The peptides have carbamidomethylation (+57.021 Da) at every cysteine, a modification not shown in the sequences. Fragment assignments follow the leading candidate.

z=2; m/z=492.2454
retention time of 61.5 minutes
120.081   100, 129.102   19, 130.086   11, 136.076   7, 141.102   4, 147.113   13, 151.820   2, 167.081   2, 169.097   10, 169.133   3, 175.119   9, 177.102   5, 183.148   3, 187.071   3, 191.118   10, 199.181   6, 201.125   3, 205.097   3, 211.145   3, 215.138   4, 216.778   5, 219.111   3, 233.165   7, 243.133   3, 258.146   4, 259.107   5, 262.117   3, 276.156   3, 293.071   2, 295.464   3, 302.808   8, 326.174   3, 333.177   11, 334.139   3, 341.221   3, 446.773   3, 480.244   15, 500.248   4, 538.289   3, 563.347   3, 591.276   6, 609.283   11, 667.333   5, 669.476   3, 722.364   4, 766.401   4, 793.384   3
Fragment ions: y1 +K 147.113, y2 +E 276.156, y3 +G 333.177, y4 +F 480.244, y5 +E 609.283, y6 +I 722.364, b3 +GGF 262.117, y1-H2O 129.102, y1-NH3 130.086, y2-H2O 258.146, y5-H2O 591.276, int. GF-CO 177.102, int. GE 187.071, int. GF 205.097, int. IE-CO 215.138, int. IE 243.133, int. EFG 334.139, imm. F 120.081
Best hit: GGFIEFGEK 99%
Molecular formula: C46H66N10O14 | Calculated mass: 982.4760 Da | Precursor mass error: +0.3 ppm | Backbone bonds with an ion: 6 of 8 | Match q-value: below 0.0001 | Protein match: Transcription-repair-coupling factor (mfd, B4EVF1) | Protein positions: 1083-1091 | Order not shown by the fragments: G1-F3

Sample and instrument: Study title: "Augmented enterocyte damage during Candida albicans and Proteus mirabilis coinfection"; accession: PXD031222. The study covers Candida albicans and Proteus mirabilis HI4320. Experimental condition: strain: HI4320; medium: KBM cell culture medium; treatment: none (unconditioned medium); time: 5 h. The digest was prepared with trypsin. Instrument for these spectra: Q Exactive HF.